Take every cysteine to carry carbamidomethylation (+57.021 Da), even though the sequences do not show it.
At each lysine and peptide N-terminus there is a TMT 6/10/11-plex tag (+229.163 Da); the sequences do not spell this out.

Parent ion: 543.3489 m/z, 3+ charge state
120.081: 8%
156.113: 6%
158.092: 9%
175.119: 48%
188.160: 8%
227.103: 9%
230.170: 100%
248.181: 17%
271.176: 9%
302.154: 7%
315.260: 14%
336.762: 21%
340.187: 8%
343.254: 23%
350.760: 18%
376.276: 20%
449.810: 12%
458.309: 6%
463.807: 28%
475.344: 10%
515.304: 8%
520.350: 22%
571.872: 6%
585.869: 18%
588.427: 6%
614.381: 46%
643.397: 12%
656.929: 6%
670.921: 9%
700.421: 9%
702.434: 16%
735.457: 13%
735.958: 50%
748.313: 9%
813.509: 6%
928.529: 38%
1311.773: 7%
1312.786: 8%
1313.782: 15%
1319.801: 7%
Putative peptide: LKPELMGLIR (near certain, 99%)
PTMs: only the fixed ones
Calculated mass: 1627.0261 Da
Precursor error: -0.7 ppm
Bonds covered: 8 of 9
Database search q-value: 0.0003
Protein match: Engulfment and cell motility protein 3 (ELMO3, Q96BJ8)
Location: 527-536
Organism: Homo sapiens
Observed mass: 1627.025 Da
Stretches of unproven order: P3-E4
Peaks accounted for: y1-17 at 158.092, y1 at 175.119, int(PE) at 227.103, whole tag at 230.170, y2-17 at 271.176, int(LMG) at 302.154, a1 at 315.260, int(PEL) at 340.187, b1 at 343.254, b2^2 at 350.760, y4 at 458.309, b4^2 at 463.807, b5^2 at 520.350, b6^2 at 585.869, b7^2 at 614.381, y9^2 at 643.397, b8^2 at 670.921, y6 at 702.434, y8 at 928.529

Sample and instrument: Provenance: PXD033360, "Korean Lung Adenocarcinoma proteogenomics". The sample originates from Homo sapiens. Conditions of this sample: material: lung tissue; clinical group: never-smoker lung adenocarcinoma without EGFR or ALK alteration; extract: tryptic peptides, high-pH reversed-phase fraction, global proteome; fraction: 5. Digestion was done with trypsin. Fragmentation was carried out by HCD, with Q Exactive as the instrument.